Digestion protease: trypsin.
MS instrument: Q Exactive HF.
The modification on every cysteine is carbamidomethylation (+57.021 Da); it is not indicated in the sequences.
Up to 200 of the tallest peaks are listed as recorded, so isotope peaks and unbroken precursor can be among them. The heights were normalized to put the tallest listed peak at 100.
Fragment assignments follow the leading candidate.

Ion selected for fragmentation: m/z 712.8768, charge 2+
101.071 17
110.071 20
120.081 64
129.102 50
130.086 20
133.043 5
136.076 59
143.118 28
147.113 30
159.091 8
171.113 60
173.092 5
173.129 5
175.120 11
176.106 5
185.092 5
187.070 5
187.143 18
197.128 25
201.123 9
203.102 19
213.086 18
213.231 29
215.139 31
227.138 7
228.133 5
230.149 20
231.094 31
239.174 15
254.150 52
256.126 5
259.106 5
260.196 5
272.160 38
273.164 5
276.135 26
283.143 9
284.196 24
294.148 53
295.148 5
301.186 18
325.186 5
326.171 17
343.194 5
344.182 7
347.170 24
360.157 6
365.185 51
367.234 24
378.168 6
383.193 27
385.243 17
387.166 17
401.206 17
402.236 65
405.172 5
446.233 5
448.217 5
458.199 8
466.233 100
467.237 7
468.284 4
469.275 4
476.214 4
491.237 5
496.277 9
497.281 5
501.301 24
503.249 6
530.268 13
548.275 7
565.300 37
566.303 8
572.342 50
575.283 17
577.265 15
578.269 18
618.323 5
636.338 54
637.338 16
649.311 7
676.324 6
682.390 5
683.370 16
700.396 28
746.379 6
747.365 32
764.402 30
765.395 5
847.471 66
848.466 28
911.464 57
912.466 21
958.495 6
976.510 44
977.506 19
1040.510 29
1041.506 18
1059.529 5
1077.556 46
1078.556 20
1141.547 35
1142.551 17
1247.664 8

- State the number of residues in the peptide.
  13 amino acid residues.

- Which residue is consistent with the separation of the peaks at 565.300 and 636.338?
  The observed gap, 71.038, agrees with the residue mass of alanine (A), 71.037.

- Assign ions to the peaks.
  101.07 = imm Q | 120.08 = imm F | 129.10 = y1-H2O | 130.09 = y1-NH3 | 143.12 = a2 | 147.11 = y1 | 171.11 = b2 | 230.15 = y2-CH4SO | 254.15 = internal GLT-H2O | 272.16 = internal GLT | 273.16 = internal GLT M+1 | 276.14 = y2-H2O | 284.20 = b3 | 294.15 = y2 | 295.15 = y2 M+1 | 301.19 = y3-CH4SO | 326.17 = internal LTE-H2O | 344.18 = internal LTE | 347.17 = internal FQA | 360.16 = internal TEF-H2O | 365.19 = y3 | 367.23 = b4-H2O | 378.17 = internal TEF | 385.24 = b4 | 401.21 = internal GLTE | 402.24 = y4-CH4SO | 448.22 = y4-H2O | 466.23 = y4 | 467.24 = y4 M+1 | 476.21 = internal EFQA | 496.28 = b5-H2O | 497.28 = b5-H2O M+1 | 501.30 = y5-CH4SO | 548.28 = y5-NH3 | 565.30 = y5 | 566.30 = y5 M+1 | 572.34 = y6-CH4SO | 618.32 = y6-H2O | 636.34 = y6 | 637.34 = y6 M+1 | 700.40 = y7-CH4SO | 746.38 = y7-H2O | 747.37 = y7-NH3 | 764.40 = y7 | 847.47 = y8-CH4SO | 848.47 = y8-CH4SO M+1 | 911.46 = y8 | 912.47 = y8 M+1 | 976.51 = y9-CH4SO | 977.51 = y9-CH4SO M+1 | 1040.51 = y9 | 1041.51 = y9 M+1 | 1077.56 = y10-CH4SO | 1078.56 = y10-CH4SO M+1 | 1141.55 = y10 | 1142.55 = y10 M+1 | 1247.66 = y12-CH4SO

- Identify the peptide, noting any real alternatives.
  1. LGLTEFQAVTAM(ox)K [firm, 99%]

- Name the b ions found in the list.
  b2, b3 and b4.

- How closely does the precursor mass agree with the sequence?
  +0.7 ppm, based on a calculated m/z of 712.8763.

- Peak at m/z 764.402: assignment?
  The peak at m/z 764.402 comes from y7, that is, the last 7 residues (QAVTAMK), charge 1+.

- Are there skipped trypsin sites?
  There are none.